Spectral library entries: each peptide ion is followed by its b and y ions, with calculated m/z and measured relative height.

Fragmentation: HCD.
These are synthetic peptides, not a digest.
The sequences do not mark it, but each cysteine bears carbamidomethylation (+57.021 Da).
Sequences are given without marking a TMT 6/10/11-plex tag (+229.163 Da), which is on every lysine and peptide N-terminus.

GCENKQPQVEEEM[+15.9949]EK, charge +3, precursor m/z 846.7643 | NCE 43
(287.192, 240)(b1+) (376.276, 800)(y1+) (447.222, 230)(b2+) (505.318, 380)(y2+) (524.286, 620)(b5++)
(576.265, 360)(b3+) (588.316, 1000)(b6++) (636.842, 110)(b7++) (652.354, 50)(y3+) (690.308, 390)(b4+)
(700.871, 680)(b8++) (750.406, 130)(b9++) (814.927, 210)(b10++) (879.448, 150)(b11++) (1017.487, 120)(b13++)
(1047.566, 120)(b5+) (1175.624, 160)(b6+)

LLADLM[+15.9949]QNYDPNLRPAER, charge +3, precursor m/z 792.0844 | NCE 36
(175.119, 190)(y1+) (314.680, 10)(y5++) (343.254, 120)(b1+) (371.222, 20)(y6++) (456.338, 80)(b2+)
(472.251, 130)(y4+) (476.770, 1000)(y8++) (527.375, 50)(b3+) (642.402, 250)(b4+) (755.486, 110)(b5+)
(902.522, 30)(b6+) (952.532, 90)(y8+) (1422.714, 20)(b10+)

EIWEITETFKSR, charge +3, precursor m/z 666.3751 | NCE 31
(175.119, 260)(y1+) (262.151, 20)(y2+) (359.213, 440)(b1+) (383.742, 100)(y4++) (434.266, 800)(y5++)
(472.297, 360)(b2+) (498.787, 100)(y6++) (549.311, 200)(y7++) (605.853, 620)(y8++) (658.376, 260)(b3+)
(670.375, 140)(y9++) (763.414, 500)(y10++) (766.477, 100)(y4+) (787.419, 1000)(b4+) (819.956, 520)(y11++)
(867.525, 160)(y5+) (868.487, 260)(b10++) (900.503, 360)(b5+) (912.003, 420)(b11++) (996.568, 140)(y6+)
(1097.615, 220)(y7+) (1130.593, 280)(b7+) (1210.699, 100)(y8+) (1231.641, 40)(b8+)

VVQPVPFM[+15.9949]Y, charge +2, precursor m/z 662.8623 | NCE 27
(329.117, 170)(y2+) (329.239, 20)(b1+) (428.307, 50)(b2+) (476.185, 40)(y3+) (556.366, 190)(b3+)
(573.238, 520)(y4+) (653.418, 70)(b4+) (752.487, 1000)(b5+) (769.359, 10)(y6+) (996.608, 60)(b7+)

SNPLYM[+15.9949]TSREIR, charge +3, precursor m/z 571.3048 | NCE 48
(175.119, 290)(y1+) (287.177, 50)(y4++) (288.203, 280)(y2+) (317.202, 160)(b1+) (330.693, 200)(y5++)
(381.217, 20)(y6++) (417.246, 50)(y3+) (431.245, 1000)(b2+) (528.298, 80)(b3+) (641.382, 80)(b4+)
(804.445, 20)(b5+)

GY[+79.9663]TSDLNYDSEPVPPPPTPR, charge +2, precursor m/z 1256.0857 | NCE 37
(175.119, 30)(y1+) (272.172, 130)(y2+) (287.192, 100)(b1+) (470.272, 60)(y4+) (530.221, 120)(b2+)
(567.325, 200)(y5+) (631.269, 70)(b3+) (664.378, 260)(y6+) (718.301, 30)(b4+) (761.430, 1000)(y7+)
(833.328, 490)(b5+) (860.499, 20)(y8+) (946.412, 100)(b6+) (957.552, 380)(y9+) (1060.455, 140)(b7+)
(1086.594, 40)(y10+) (1173.626, 350)(y11+) (1223.518, 60)(b8+) (1288.653, 70)(y12+) (1338.545, 190)(b9+)
(1425.577, 20)(b10+) (1451.717, 60)(y13+) (1554.620, 70)(b11+) (1565.759, 70)(y14+) (1678.844, 110)(y15+)
(1750.741, 70)(b13+) (1880.902, 20)(y17+)

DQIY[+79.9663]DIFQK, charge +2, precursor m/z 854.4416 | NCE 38
(345.197, 1000)(b1+) (376.276, 740)(y1+) (473.256, 620)(b2+) (504.334, 380)(y2+) (586.340, 280)(b3+)
(651.403, 420)(y3+) (764.487, 350)(y4+) (829.369, 100)(b4+) (879.514, 120)(y5+) (944.396, 530)(b5+)
(1057.480, 160)(b6+) (1122.543, 90)(y6+) (1204.549, 100)(b7+) (1235.627, 70)(y7+) (1332.607, 40)(b8+)

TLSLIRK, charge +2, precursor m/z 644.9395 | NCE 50
(331.218, 780)(b1+) (376.276, 790)(y1+) (444.302, 560)(b2+) (457.305, 30)(b6++) (531.334, 1000)(b3+)
(644.418, 470)(b4+) (757.502, 200)(b5+) (845.577, 50)(y5+) (913.603, 60)(b6+) (958.661, 30)(y6+)

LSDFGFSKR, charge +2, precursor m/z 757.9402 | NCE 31
(175.119, 360)(y1+) (343.254, 350)(b1+) (430.286, 110)(b2+) (485.787, 750)(y6++) (543.301, 40)(y7++)
(545.313, 980)(b3+) (619.409, 40)(y3+) (670.884, 160)(b8++) (692.382, 100)(b4+) (823.499, 120)(y5+)
(896.472, 70)(b6+) (970.567, 1000)(y6+) (983.504, 40)(b7+) (1085.594, 90)(y7+) (1172.626, 480)(y8+)
(1340.761, 270)(b8+)

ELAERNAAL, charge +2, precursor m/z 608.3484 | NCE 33
(132.102, 170)(y1+) (203.139, 310)(y2+) (274.176, 30)(y3+) (359.213, 830)(b1+) (388.219, 20)(y4+)
(414.742, 710)(b5++) (471.764, 460)(b6++) (472.297, 320)(b2+) (507.283, 520)(b7++) (542.801, 1000)(b8++)
(544.320, 520)(y5+) (672.377, 480)(b4+) (744.400, 200)(y7+) (828.478, 20)(b5+) (857.484, 330)(y8+)
(1084.595, 10)(b8+)

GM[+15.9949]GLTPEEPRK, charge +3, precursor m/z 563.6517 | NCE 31
(287.192, 20)(b1+) (315.218, 1000)(y3++) (376.276, 40)(y1+) (379.740, 290)(y4++) (434.227, 10)(b2+)
(491.249, 10)(b3+) (492.787, 100)(y6++) (599.853, 10)(y8++) (604.333, 40)(b4+) (628.364, 120)(y9++)
(701.882, 20)(y10++) (705.380, 120)(b5+) (931.476, 100)(b7+) (984.568, 20)(y6+) (1060.518, 180)(b8+)